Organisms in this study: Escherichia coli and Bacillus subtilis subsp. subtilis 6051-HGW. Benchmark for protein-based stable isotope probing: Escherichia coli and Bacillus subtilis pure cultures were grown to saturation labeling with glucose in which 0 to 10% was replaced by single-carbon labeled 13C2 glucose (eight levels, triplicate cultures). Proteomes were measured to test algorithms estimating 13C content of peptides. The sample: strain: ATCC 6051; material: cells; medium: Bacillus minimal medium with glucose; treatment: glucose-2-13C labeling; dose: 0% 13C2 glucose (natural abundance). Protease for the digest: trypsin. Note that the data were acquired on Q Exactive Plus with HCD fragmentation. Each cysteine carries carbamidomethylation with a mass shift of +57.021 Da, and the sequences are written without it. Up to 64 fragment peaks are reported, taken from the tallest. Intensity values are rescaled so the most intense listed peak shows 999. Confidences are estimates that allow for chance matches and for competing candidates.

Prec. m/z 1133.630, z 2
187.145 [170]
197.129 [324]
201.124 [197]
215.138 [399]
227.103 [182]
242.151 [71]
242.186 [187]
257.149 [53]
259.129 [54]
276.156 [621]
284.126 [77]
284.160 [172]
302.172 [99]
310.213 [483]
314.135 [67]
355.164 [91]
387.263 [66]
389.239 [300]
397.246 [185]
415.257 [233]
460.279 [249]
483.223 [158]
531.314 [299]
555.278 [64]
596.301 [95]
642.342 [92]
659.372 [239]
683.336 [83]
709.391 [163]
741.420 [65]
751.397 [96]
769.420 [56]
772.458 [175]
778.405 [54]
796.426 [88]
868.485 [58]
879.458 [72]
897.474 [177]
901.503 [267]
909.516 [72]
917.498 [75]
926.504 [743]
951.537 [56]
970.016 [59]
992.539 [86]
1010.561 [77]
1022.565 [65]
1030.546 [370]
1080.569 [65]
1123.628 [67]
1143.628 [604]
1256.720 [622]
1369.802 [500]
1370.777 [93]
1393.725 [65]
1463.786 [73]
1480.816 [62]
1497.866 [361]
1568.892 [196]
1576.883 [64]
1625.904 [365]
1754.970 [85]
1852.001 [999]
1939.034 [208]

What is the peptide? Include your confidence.
ITLSPEGAQLLLEEIQAALKE
Probability: 0.99
Alternatives: n/a

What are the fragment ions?
187.15: a(2); 197.13: b(2)-H2O; 201.12: internal-LS; 215.14: b(2); 227.10: internal-PE; 242.15: internal-QL; 242.19: internal-LK; 259.13: y(2)-NH3; 276.16: y(2); 284.13: internal-PEG; 284.16: internal-TLS-H2O; 302.17: internal-TLS; 310.21: b(3)-H2O; 314.14: internal-SPE; 355.16: internal-PEGA; 387.26: a(4); 389.24: y(3); 397.25: b(4)-H2O; 415.26: b(4); 460.28: y(4); 483.22: internal-PEGAQ; 531.31: y(5); 596.30: internal-PEGAQL; 642.34: y(6)-NH3; 659.37: y(6); 741.42: a(8); 751.40: b(8)-H2O; 769.42: b(8); 772.46: y(7); 879.46: b(9)-H2O; 897.47: b(9); 901.50: y(8); 917.50: y(17)-H2O++; 926.50: y(17)++; 970.02: y(18)++; 992.54: b(10)-H2O; 1010.56: b(10); 1030.55: y(9); 1123.63: b(11); 1143.63: y(10); 1256.72: y(11); 1369.80: y(12); 1480.82: y(13)-NH3; 1497.87: y(13); 1568.89: y(14); 1625.90: y(15); 1754.97: y(16); 1852.00: y(17); 1939.03: y(18)

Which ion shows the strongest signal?
Peak m/z 1852.001 -> y(17): the last 17 residues (PEGAQLLLEEIQAALKE), charge 1+.

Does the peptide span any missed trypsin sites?
The sequence shows 1: after K20.